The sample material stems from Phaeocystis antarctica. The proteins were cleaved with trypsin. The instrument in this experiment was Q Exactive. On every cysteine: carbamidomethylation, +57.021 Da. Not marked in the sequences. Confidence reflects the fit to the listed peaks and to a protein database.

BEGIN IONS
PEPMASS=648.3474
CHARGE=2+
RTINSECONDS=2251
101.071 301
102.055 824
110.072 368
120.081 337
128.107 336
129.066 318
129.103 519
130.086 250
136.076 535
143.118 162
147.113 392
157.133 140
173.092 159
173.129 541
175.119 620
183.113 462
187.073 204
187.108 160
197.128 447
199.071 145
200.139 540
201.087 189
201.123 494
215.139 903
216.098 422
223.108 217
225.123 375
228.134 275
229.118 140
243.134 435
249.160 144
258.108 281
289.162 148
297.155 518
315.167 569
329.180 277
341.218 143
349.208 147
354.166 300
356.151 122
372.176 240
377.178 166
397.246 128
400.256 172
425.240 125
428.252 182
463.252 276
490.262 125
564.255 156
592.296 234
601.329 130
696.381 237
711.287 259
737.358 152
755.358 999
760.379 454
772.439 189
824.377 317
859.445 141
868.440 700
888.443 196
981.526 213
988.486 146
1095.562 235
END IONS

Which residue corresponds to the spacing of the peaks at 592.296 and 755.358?
Taking the difference yields 163.062, in agreement with tyrosine (Y), residue mass 163.063.

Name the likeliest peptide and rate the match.
* VTNLIYENTTK (0.99)

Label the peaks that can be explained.
y1 (147.113), y3 (349.208), y4 (463.252), y5 (592.296), y6 (755.358), y7 (868.440), y8 (981.526), y9 (1095.562), b2 (201.123), b3 (315.167), b4 (428.252), y1-H2O (129.103), y1-NH3 (130.086), b2-H2O (183.113), b3-H2O (297.155), a2 (173.129), a4 (400.256), int TNL (329.180), int NLI (341.218), imm(E) (102.055), imm(Y) (136.076)
Probable co-eluting peptide: ELEVLM(+15.99)M(+15.99)QNR (2+), giving y1 (175.119), b2 (243.134), y2 (289.162), b3 (372.176), y4 (564.255), y5 (711.287), y6 (824.377)